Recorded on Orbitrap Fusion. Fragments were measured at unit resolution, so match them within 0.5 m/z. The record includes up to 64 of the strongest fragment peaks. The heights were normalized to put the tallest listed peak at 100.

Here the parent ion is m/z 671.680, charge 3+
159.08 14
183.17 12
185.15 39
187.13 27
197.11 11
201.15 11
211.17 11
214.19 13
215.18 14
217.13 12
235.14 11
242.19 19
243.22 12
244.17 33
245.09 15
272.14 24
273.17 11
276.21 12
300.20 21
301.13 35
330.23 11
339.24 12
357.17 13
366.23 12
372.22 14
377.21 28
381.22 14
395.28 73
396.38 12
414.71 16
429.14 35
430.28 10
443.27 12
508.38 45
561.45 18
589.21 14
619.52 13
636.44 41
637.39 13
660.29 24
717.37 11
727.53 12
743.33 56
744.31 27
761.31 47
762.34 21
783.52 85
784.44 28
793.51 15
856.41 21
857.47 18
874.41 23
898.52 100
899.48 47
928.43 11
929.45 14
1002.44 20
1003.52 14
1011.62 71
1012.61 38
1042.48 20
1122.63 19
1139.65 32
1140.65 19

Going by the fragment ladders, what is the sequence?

The 3+ precursor ion, m/z 671.680, has neutral mass 2012.018 Da.

y series, read from the C-terminus, beginning at water plus a proton (19.018):
y? 185.15: +166.13 = a gap (residues unknown)
y? 395.28: +210.13 = a gap consistent with L/I + P
y? 508.38: +113.10 = L/I
y? 636.44: +128.06 = K/Q
y? 783.52: +147.08 = F
y? 898.52: +115.00 = D
y? 1011.62: +113.10 = L/I
y? 1139.65: +128.03 = K/Q
From the last y ion to the intact peptide (MH+): 873.38 = a gap (residues unknown)

Series: b; read from: N-terminus; start: a proton (1.007):
b2 301.13: +300.12 = a gap consistent with H + Y, or N + W
b3 429.14: +128.01 = K/Q
b4 589.21: +160.07 = C(+57.02)
b5 660.29: +71.08 = A
b6 761.31: +101.02 = T
b7 874.41: +113.10 = L/I
b8 1002.44: +128.03 = K/Q

Together the steps give (300.12 Da)(K/Q)C[+57.0215]ATL(K/Q)LDF(K/Q)L(210.13 Da)(166.13 Da), with each open stretch written as its mass. L stands for leucine or isoleucine, which have the same mass.

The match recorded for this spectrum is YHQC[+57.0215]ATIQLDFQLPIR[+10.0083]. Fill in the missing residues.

The gap of 300.12 is YH, calculated 300.122.
The gap of 210.13 is PI, calculated 210.137.
The gap of 166.13 is R[+10.0083], calculated 166.109.
Total: 2012.018 Da calculated, 2012.018 Da from the precursor.

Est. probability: 99%
Assignments:
ion	m/z
y1	185.15
b3^2	215.18
b2	301.13
b6^2	381.22
y3	395.28
y3 13C	396.38
b3	429.14
b3 13C	430.28
y4	508.38
y9-H2O^2	561.45
b4	589.21
y5	636.44
y5 13C	637.39
b5	660.29
b6-H2O	743.33
b6	761.31
b6 13C	762.34
y6	783.52
y6 13C	784.44
b7-H2O	856.41
b7	874.41
y7	898.52
y7 13C	899.48
b8	1002.44
b8 13C	1003.52
y8	1011.62
y8 13C	1012.61
y9-NH3	1122.63
y9	1139.65
y9 13C	1140.65